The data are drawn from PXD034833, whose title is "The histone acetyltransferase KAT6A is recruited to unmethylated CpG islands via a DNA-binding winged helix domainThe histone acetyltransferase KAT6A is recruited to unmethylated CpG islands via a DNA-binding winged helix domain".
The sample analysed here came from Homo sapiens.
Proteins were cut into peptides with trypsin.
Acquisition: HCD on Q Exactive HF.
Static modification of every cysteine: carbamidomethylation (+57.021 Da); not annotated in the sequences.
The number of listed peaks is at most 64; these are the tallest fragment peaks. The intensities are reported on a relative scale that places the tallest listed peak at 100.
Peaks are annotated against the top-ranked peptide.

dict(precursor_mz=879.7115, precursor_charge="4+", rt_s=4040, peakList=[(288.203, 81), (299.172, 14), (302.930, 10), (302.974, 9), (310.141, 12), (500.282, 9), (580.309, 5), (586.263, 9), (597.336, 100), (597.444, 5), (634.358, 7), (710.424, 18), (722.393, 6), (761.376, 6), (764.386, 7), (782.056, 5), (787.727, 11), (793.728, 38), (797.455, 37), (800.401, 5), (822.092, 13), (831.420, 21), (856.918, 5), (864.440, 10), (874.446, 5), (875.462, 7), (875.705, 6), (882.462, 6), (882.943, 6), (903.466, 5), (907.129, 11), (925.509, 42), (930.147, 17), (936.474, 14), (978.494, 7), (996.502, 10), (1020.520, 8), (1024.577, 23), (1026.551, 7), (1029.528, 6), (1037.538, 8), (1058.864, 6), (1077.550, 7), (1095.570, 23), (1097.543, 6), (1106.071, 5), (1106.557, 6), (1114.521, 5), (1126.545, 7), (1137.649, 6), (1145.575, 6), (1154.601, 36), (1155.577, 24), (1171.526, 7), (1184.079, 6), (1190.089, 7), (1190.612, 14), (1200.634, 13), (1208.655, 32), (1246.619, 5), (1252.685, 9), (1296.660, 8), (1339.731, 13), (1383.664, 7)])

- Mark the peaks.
  288.203 y2 +LR
500.282 y4 +PD
597.336 y5 +P
299.172 y5 2+
710.424 y6 +L
797.455 y7 +S
925.509 y8 +Q
1024.577 y9 +V
1137.649 y10 +I
1252.685 y11 +D
1339.731 y12 +S
1037.538 y18 2+
1106.071 y19 2+ +H
1154.601 y20 2+ +P
903.466 y24 3+
1029.528 y28 3+
634.358 b6
996.502 b10
1095.570 b11 +V
1208.655 b12 +L
882.462 b17 2+
1020.520 b19 2+ +IY
1190.089 b22 2+ +HSD
793.728 b22 3+
1246.619 b23 2+ +I
831.420 b23 3+
864.440 b24 3+ +V
907.129 b25 3+ +Q
580.309 y5-NH3
1097.543 y19-NH3 2+
1145.575 y20-H2O 2+
978.494 b10-H2O
1077.550 b11-H2O
875.462 prec-NH3 4+
310.141 internal PPD
875.705 prec-NH3 4+ 13C

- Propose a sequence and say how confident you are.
  KTLSGFSSTSVLPHTGYIYHSDIVQSLPPDLR [confident, 99%]

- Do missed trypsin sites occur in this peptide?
  Yes, 1; the enzyme did not cut after K1.

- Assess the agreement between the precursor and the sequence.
  Against the calculated m/z of 879.7097, the error is +2.1 ppm.

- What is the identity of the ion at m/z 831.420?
  The peak at m/z 831.420 is b23 3+: the first 23 residues (KTLSGFSSTSVLPHTGYIYHSDI), charge 3+.